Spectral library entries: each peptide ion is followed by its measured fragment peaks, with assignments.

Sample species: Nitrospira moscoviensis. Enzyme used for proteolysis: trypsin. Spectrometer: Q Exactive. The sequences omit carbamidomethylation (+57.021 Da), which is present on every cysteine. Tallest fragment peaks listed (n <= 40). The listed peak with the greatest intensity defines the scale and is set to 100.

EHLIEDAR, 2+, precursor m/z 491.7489
70.065 = 8
84.044 = 6 immonium E-18
84.081 = 4
86.097 = 19 immonium L/I
102.055 = 3 a1
110.071 = 21 immonium H
112.087 = 4 immonium R-17
115.086 = 2
129.102 = 11
156.076 = 2
158.092 = 7 y1-17
166.060 = 10
175.118 = 19 y1
176.081 = 6
186.123 = 6
194.092 = 3
195.075 = 4
199.180 = 3 int(LI-28)
204.076 = 4
221.102 = 33
223.154 = 8 int(HL-28)
227.174 = 3 int(LI)
229.128 = 5 y2-17
231.095 = 4
239.112 = 6 a2
246.155 = 100 y2
249.097 = 68 b2-18
250.078 = 6
250.104 = 6
251.149 = 7 int(HL)
267.107 = 54 b2
361.181 = 7 y3
362.181 = 18 b3-18
375.196 = 4
380.191 = 21 b3
427.230 = 6 y7(2+)
591.268 = 3
603.307 = 33 y5
716.390 = 39 y6
802.358 = 4
Estimated confidence: 0.99

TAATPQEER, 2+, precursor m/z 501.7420
70.066 = 32 immonium P
72.081 = 16
72.149 = 58
72.462 = 33
72.466 = 26
72.469 = 17
74.060 = 16 a1
75.253 = 17
84.081 = 51
86.097 = 14
112.087 = 21 immonium R-17
117.581 = 17
123.819 = 13
129.102 = 44
145.096 = 100 a2
173.091 = 94 b2
175.118 = 47 y1
203.739 = 13
209.031 = 14
244.128 = 41 b3
329.659 = 28 y5(2+)
338.180 = 25
361.303 = 15
367.873 = 14
475.167 = 16
493.242 = 23
509.293 = 15
658.307 = 47 y5
759.352 = 56 y6
830.393 = 27 y7
836.144 = 18
Estimated confidence: 0.95

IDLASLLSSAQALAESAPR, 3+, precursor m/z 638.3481
133.085 = 22
157.133 = 15 int(LA-28)
159.076 = 7 int(AS)
173.128 = 8
175.118 = 16 y1
183.112 = 7
185.128 = 13 int(LA)
200.102 = 14 int(AQ)
201.086 = 8 int(AE)
201.122 = 31 a2
228.097 = 7
229.117 = 39 b2
254.148 = 13
255.144 = 36 y2-17
272.171 = 26 y2
300.154 = 11 int(DLA)
314.205 = 9 a3
342.202 = 16 b3
343.207 = 20 y3
369.176 = 12
374.165 = 7 int(SSAQ)
385.244 = 7 a4
387.185 = 7 int(DLAS)
411.222 = 14
413.239 = 7 b4
430.239 = 60 y4
482.258 = 19 b5-18
500.269 = 12 b5
524.312 = 7
541.270 = 9 y5-18
559.281 = 59 y5
595.344 = 14 b6-18
613.355 = 19 b6
630.317 = 100 y6
743.401 = 55 y7
814.437 = 46 y8
942.498 = 22 y9
1013.534 = 7 y10
1100.564 = 8 y11
1187.594 = 13 y12
Estimated confidence: 0.99

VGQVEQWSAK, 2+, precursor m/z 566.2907
84.045 = 48 immonium E-18
86.097 = 74
101.071 = 100 immonium Q
117.595 = 36
120.080 = 47
129.065 = 40
129.102 = 71 a2
136.075 = 50
153.595 = 28
157.096 = 51 b2
175.118 = 73
183.112 = 33
186.087 = 73
264.291 = 26
276.164 = 28
285.154 = 64 b3
296.519 = 25
305.180 = 62 y3
456.802 = 32
491.262 = 51 y4
492.255 = 29
510.266 = 87
547.941 = 29
638.320 = 59
748.352 = 55 y6
777.384 = 97
836.196 = 41
Estimated confidence: 0.99

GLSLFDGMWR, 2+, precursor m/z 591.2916
84.081 = 7
86.092 = 10
86.097 = 100 immonium L/I
96.161 = 5
104.053 = 5 immonium M
110.071 = 17
117.589 = 7
120.081 = 33 immonium F
129.102 = 9
130.065 = 11
132.081 = 10
136.076 = 11
143.117 = 95 a2
153.581 = 6
158.092 = 5 y1-17
159.091 = 15 immonium W
171.112 = 48 b2
173.127 = 44 int(LS-28)
175.118 = 24 y1
201.123 = 13 int(LS)
209.050 = 7
213.122 = 7
239.094 = 8
240.134 = 32 b3-18
258.144 = 24 b3
260.199 = 6
301.017 = 6
325.222 = 14
344.171 = 6 y2-17
361.196 = 9 y2
418.725 = 6
476.280 = 7
549.257 = 71 y4
664.282 = 32 y5
811.354 = 56 y6
836.121 = 7
852.927 = 6
924.431 = 10 y7
1011.445 = 18
1012.464 = 9
Estimated confidence: 0.99